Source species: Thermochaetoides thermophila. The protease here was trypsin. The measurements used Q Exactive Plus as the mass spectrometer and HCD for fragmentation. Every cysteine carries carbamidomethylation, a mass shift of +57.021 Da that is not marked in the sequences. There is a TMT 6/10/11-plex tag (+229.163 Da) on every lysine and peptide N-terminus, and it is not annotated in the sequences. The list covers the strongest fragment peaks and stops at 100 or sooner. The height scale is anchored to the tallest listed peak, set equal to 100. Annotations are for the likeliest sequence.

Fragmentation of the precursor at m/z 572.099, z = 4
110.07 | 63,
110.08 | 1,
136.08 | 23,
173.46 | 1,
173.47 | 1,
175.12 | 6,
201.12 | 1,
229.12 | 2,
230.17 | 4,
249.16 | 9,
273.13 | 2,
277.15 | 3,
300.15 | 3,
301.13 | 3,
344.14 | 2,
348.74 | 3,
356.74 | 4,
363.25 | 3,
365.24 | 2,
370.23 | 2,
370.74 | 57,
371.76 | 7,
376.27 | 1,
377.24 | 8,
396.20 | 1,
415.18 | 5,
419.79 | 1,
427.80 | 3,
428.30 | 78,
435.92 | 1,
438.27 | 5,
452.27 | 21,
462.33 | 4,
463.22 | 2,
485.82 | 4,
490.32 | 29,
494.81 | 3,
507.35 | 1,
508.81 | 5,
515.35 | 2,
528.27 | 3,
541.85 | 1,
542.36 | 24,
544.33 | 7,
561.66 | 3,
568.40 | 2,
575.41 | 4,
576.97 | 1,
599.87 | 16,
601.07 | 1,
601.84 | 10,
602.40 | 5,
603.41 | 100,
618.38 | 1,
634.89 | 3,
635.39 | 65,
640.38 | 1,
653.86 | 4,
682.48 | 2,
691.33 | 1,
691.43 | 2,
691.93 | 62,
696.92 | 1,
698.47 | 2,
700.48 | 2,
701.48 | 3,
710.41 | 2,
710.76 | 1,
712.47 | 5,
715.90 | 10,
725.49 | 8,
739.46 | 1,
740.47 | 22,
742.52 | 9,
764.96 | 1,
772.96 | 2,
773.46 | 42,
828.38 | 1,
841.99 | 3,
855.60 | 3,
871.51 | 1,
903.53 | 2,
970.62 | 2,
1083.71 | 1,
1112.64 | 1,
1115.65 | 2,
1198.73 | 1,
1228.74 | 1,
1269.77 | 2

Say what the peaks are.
{"immonium H": 110.07, "immonium Y": 136.08, "y1": 175.12, "internal DL-28": 201.12, "internal DL": 229.12, "intact tag": 230.17, "internal YI-28": 249.16, "internal HY-28": 273.13, "internal YI": 277.15, "internal IAD": 300.15, "internal HY": 301.13, "internal DLD": 344.14, "y4-17^2": 363.25, "b4^2": 370.74, "y4^2": 371.76, "b1": 377.24, "internal ADLD": 415.18, "y5-17^2": 419.79, "y5^2": 428.30, "b5^2": 452.27, "a2": 462.33, "internal YIAD": 463.22, "y6^2": 485.82, "b2": 490.32, "b6^2": 508.81, "y2-17": 515.35, "y7^2": 542.36, "b7^2": 544.33, "y12^3": 561.66, "internal PIK": 568.40, "a3": 575.41, "y8^2": 599.87, "b8^2": 601.84, "b3": 603.41, "y9^2": 635.39, "y10^2": 691.93, "a4": 712.47, "b10^2": 715.90, "y4-17": 725.49, "b4": 740.47, "y4": 742.52, "y11-17^2": 764.96, "y11^2": 773.46, "y12^2": 841.99, "y5": 855.60, "b5": 903.53, "y6": 970.62, "y7": 1083.71, "y8": 1198.73, "y9": 1269.77}

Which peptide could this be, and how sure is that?
FILHYIADLDIPIKR
Posterior probability: 99%

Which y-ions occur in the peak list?
y1, y4, y5, y6, y7, y8, y9, y10, y11 and y12.

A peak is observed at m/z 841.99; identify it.
The signal at m/z 841.99 is annotated y12^2: the last 12 residues (HYIADLDIPIKR), charge 2+.

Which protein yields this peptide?
Phosphomannomutase (CTHT_0053830, G0SBJ8, Chaetomium thermophilum), residues 114 to 128.

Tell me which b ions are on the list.
b1, b2, b3, b4, b5, b6, b7, b8 and b10.